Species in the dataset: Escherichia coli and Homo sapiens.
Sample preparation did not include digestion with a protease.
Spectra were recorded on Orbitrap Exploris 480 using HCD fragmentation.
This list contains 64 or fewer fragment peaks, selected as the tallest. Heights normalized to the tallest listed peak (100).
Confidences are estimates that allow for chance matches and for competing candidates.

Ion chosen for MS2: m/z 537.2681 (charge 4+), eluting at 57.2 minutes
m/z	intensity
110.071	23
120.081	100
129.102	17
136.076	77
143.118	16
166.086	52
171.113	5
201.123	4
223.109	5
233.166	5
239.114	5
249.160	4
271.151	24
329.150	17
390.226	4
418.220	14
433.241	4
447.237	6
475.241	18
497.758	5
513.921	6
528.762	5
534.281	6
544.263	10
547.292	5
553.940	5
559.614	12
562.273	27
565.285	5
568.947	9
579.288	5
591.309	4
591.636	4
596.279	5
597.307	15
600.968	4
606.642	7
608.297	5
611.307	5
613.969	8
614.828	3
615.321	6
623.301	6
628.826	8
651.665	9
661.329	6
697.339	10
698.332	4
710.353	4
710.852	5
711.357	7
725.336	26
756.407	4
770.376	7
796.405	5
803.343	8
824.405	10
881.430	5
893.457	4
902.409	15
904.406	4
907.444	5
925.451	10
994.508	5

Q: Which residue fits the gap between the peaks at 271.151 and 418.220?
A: With a residue mass of 147.068, phenylalanine (F) matches the gap of 147.069.

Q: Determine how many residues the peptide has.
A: Length: 17 residues.

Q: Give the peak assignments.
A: 166.086 (y1 +F), 329.150 (y2 +Y), 611.307 (y9^2+), 711.357 (y11^2+ +VT), 271.151 (b2 +RN), 418.220 (b3 +F), 475.241 (b4 +G), 562.273 (b5 +S), 725.336 (b6 +Y), 824.405 (b7 +V), 925.451 (b8 +T), 596.279 (b10^2+ +HE), 710.852 (b12^2+ +TK), 568.947 (b14^3+ +HF), 606.642 (b15^3+ +I), 544.263 (b5-H2O), 907.444 (b8-H2O), 770.376 (b13-H2O^2+), 390.226 (a3), 534.281 (a5), 697.339 (a6), 796.405 (a7), 201.123 (internal-VT), 239.114 (internal-TH), 110.071 (imm(H)), 120.081 (imm(F)), 136.076 (imm(Y))

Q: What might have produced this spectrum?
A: RNFGSYVTHETKHFIYF (confidence 0.99)

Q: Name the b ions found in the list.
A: b2, b3, b4, b5, b6, b7, b8, b10, b12, b14 and b15.

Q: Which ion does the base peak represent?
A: The peak at m/z 120.081 is the ion imm(F), which here means the immonium ion of phenylalanine.

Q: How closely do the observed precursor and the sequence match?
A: By calculation the m/z is 537.2681, which means an error of 0.0 ppm.

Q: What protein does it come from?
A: Dynein light chain 1, cytoplasmic (DYNLL1, P63167, Homo sapiens), residues 60 to 76; it is shared, with other genes numbering 1.